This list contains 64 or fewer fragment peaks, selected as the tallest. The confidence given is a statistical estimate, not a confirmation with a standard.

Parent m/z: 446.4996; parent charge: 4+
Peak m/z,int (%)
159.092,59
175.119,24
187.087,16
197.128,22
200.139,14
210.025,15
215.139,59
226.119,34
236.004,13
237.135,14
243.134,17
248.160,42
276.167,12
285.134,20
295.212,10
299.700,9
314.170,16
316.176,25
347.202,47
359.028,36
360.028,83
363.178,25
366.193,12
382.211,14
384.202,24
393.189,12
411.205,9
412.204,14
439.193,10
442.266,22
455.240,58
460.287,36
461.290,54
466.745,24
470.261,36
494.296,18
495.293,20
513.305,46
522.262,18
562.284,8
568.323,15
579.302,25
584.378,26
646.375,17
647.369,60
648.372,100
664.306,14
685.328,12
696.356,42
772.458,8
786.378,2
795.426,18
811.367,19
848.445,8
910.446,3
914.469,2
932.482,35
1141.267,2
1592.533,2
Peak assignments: 248.160 y2; 494.296 y4; 696.356 y6; 795.426 y7; 932.482 y8; 466.745 y8²⁺; 579.302 y10²⁺; 200.139 b2; 442.266 b4; 513.305 b5; 914.469 y8-H2O; 522.262 y9-NH3²⁺; 295.212 b3-H2O; 495.293 b5-H2O; 314.170 int(LEA); 363.178 int(PQH); 439.193 int(HVSD); 664.306 int(PQHVSD)
Top candidate: AKLEALPQHVSDFVTK
Confidence: 99%
Molecular formula: C81H131N21O24 | Monoisotopic mass: 1781.9676 Da | Error: +1.0 ppm | Bonds covered: 9 of 15 | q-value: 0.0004 | Organism: Salmo salar | Precursor neutral mass: 1781.969 Da
Likely co-fragmented peptide: HFVALSTAGPLVK, 3+, precursor 447.26. Ions: 285.134 b2; 384.202 b3; 455.240 b4; 568.323 b5; 584.378 y6; 772.458 y8

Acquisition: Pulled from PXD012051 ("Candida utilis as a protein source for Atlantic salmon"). Species sampled: Salmo salar. Sample details: material: blood plasma. Digestion of the proteins employed trypsin. Data acquired on Q Exactive.